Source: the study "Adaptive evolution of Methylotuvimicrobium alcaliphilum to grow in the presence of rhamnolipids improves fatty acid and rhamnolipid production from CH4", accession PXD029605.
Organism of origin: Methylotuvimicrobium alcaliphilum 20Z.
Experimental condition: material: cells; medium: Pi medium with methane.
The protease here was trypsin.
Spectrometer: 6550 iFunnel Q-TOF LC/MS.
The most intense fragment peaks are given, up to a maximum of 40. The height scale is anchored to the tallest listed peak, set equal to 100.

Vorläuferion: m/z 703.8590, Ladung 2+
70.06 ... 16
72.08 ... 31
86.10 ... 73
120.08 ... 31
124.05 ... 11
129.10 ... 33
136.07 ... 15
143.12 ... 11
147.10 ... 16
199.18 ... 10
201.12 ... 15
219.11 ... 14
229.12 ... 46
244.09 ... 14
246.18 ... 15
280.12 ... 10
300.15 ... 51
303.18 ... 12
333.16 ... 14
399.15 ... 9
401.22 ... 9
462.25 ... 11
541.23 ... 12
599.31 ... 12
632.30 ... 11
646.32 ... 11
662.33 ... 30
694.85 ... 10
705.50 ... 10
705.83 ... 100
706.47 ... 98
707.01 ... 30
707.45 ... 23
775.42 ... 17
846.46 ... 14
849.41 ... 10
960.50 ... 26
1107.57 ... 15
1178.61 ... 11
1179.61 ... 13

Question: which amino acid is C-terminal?
V = valine.

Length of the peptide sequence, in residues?
13 amino acid residues.

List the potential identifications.
IDAFNALAESEKV [secure, 99%]

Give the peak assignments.
246.18,y2
462.25,y4
662.33,y6
775.42,y7
846.46,y8
960.50,y9
1107.57,y10
1178.61,y11
229.12,b2
300.15,b3
632.30,b6
201.12,a2
694.85,parent-H2O²⁺
219.11,int AF
333.16,int AFN
72.08,imm. V
86.10,imm. L/I
120.08,imm. F
1179.61,y11+i

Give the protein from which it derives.
Uncharacterized protein (MEALZ_1478, G4SXX2), residues 96 to 108.